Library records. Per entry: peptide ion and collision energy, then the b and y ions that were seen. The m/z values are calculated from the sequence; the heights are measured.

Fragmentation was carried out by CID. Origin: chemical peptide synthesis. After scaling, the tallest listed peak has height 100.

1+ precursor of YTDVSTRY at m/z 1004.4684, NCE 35
380.1452|3.0 (b3)
439.2299|1.0 (y3)
479.2137|2.0 (b4)
526.2620|5.0 (y4)
566.2457|1.0 (b5)
625.3304|100.0 (y5)
740.3574|6.0 (y6)
823.3945|17.0 (b7)
841.4050|59.0 (y7)

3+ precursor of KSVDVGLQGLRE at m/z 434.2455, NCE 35
148.0604|11.0 (y1)
237.6372|4.0 (y4^2)
293.6634|3.0 (b6^2)
301.6665|28.0 (y5^2)
304.1616|8.0 (y2)
315.2027|2.0 (b3)
350.2054|42.0 (b7^2)
358.2085|6.0 (y6^2)
386.7192|7.0 (y7^2)
414.2347|53.0 (b8^2)
417.2456|14.0 (y3)
442.7455|7.0 (b9^2)
474.2671|100.0 (y4)
493.7669|2.0 (y9^2)
499.2875|6.0 (b10^2)
529.2980|15.0 (b5)
543.3011|1.0 (y10^2)
577.3380|42.0 (b11^2)
586.3195|57.0 (b6)
586.8171|17.0 (y11^2)
602.3256|47.0 (y5)
699.4036|34.0 (b7)
827.4622|2.0 (b8)

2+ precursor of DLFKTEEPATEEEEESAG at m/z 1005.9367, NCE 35
376.1867|2.0 (b3)
492.1936|3.0 (y5)
504.2816|2.0 (b4)
516.2559|1.0 (b9^2)
605.3293|2.0 (b5)
621.2362|2.0 (y6)
734.3719|16.0 (b6)
750.2788|7.0 (y7)
818.3470|4.0 (y15^2)
824.8649|3.0 (b14^2)
863.4146|100.0 (b7)
879.3214|9.0 (y8)
889.3862|16.0 (b15^2)
891.8812|14.0 (y16^2)
932.9022|27.0 (b16^2)
948.4233|3.0 (y17^2)
960.4673|19.0 (b8)
968.4207|68.0 (b17^2)
980.3691|8.0 (y9)
1031.5044|8.0 (b9)
1132.5521|13.0 (b10)
1148.4590|86.0 (y11)
1261.5947|14.0 (b11)
1277.5016|13.0 (y12)
1390.6372|6.0 (b12)
1406.5442|2.0 (y13)
1507.5918|5.0 (y14)
1519.6798|4.0 (b13)
1635.6868|1.0 (y15)
1648.7224|4.0 (b14)
1777.7650|2.0 (b15)

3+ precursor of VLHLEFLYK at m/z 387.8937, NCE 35
147.1128|3.0 (y1)
212.1337|4.0 (y3^2)
213.1598|2.0 (b2)
285.6679|13.0 (y4^2)
296.6763|19.0 (b5^2)
310.1761|24.0 (y2)
350.2187|9.0 (b3)
370.2105|8.0 (b6^2)
406.7313|5.0 (y6^2)
423.2602|24.0 (y3)
426.7525|3.0 (b7^2)
463.3027|2.0 (b4)
475.2607|21.0 (y7^2)
508.2842|1.0 (b8^2)
531.8027|100.0 (y8^2)
570.3286|28.0 (y4)
592.3453|13.0 (b5)
699.3712|3.0 (y5)
739.4138|9.0 (b6)
812.4553|6.0 (y6)
852.4978|3.0 (b7)